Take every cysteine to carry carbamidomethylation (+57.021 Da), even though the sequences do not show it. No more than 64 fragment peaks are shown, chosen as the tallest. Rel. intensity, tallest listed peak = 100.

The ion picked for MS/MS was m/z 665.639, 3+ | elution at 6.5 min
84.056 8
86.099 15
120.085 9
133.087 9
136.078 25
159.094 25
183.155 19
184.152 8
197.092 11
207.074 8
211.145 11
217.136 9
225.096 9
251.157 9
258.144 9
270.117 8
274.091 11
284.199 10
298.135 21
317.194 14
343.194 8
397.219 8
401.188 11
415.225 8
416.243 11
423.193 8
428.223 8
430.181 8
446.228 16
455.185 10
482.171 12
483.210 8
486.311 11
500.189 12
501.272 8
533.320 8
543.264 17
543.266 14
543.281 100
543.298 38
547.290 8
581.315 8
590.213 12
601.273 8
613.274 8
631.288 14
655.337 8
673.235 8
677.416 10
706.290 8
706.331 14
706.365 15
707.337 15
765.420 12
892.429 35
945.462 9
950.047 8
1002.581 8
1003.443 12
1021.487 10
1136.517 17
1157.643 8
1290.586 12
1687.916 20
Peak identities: 317.194 y(3) | 446.228 y(4) | 543.281 y(5) | 706.365 y(6) | 892.429 y(7) | 284.199 b(3) | 428.223 y(4)-18 | 1003.443 y(8)-17 | 86.099 L/I immonium | 136.078 Y immonium | 159.094 W immonium
Best match: LGLMVCWDQWYPEAAR, 90%
Elemental formula: C91H131N23O24S2
Share of listed intensity explained: 32%
Cleavages seen: 6 of 15

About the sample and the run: Enzyme used for proteolysis: trypsin.